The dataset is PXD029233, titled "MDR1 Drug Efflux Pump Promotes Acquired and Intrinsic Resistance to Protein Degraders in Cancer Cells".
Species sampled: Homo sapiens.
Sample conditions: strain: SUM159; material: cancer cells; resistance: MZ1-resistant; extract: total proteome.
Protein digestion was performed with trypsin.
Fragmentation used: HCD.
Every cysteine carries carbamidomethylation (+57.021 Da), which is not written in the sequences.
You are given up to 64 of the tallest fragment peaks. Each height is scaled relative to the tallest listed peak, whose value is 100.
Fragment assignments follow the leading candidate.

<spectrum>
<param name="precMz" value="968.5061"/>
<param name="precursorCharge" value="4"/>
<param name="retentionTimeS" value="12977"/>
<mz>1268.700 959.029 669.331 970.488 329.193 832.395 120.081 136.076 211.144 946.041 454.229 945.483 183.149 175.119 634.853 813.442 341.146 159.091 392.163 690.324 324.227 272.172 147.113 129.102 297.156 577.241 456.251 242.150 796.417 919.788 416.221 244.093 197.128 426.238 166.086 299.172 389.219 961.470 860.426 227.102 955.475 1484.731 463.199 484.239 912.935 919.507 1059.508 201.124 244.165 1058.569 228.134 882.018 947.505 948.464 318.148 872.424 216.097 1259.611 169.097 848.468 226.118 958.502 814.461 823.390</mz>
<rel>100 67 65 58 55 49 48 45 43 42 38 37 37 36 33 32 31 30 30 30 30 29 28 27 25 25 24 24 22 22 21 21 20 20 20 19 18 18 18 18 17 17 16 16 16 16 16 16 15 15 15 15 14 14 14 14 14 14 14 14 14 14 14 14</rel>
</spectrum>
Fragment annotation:
175.119  y_1 +R
272.172  y_2 +P
329.193  y_3 +G
669.331  y_6 +PQD
832.395  y_7 +Y
945.483  y_8 +L
1058.569  y_9 +L
1268.700  y_11 +PL
634.853  y_11 2+
242.150  b_2 +QL
813.442  b_7
872.424  b_15 2+
796.417  b_7-NH3
299.172  int(ANI)
324.227  int(IPL)
341.146  int(PQD)
392.163  int(PFM[Oxidation])
463.199  int(APFM[Oxidation])
577.241  int(PFM[Oxidation]AN)
690.324  int(PFM[Oxidation]ANI)
120.081  Imm-F
136.076  Imm-Y
Candidate: QLESNKIPELDM[Oxidation]TEVVAPFM[Oxidation]ANIPLLLYPQDGPR
Probability: 90%
Mods: oxidation on M12 and oxidation on M20
Chemical formula: C173H276N42O54S2
Monoisotopic mass: 3869.9583 Da
Cleavages seen: 11 of 33
Protein match: Prosaposin (PSAP, P07602)
Position in protein: 153-186
Organism: Homo sapiens
Order not shown by the fragments: Q1-L2, E3-I7, P8-V15, V16-I23, P24-L25, P29-D31